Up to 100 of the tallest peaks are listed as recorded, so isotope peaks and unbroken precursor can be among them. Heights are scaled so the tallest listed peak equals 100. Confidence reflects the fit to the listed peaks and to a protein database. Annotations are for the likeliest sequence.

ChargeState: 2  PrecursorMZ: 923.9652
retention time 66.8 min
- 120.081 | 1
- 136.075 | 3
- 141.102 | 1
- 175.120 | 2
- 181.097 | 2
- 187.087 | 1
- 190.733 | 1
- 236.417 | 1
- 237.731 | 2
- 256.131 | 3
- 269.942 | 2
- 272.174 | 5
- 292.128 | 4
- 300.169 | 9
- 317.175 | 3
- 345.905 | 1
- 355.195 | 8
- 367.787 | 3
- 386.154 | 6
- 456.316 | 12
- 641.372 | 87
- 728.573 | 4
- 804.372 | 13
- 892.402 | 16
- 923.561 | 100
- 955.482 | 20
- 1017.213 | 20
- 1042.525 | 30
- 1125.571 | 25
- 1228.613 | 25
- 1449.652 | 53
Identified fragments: 641.37 is y6; 1042.53 is y10; 1228.61 is y11; 955.48 is y9; 300.17 is b2; 272.17 is a2; 136.08 is Imm-Y; 175.12 is y1
Proposed sequence: IWVGYWSQADPQLGAR - probable
Precursor mass error: -0.2 ppm | Matched intensity: 39% | Cleavages seen: 6 of 15 | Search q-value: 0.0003 | Observed mass: 1845.916 Da | Order not shown by the fragments: I1-W2, V3-Y5, Q8-D10, P11-A15

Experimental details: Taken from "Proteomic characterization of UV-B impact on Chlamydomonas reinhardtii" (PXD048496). In terms of species, the sample is from Chlamydomonas reinhardtii. Experimental condition: material: cells, membrane-enriched pellet; treatment: UV-B; time: 16 h; medium: High Salt Medium. Proteins were subjected to digestion with trypsin. Instrument = Q Exactive HF.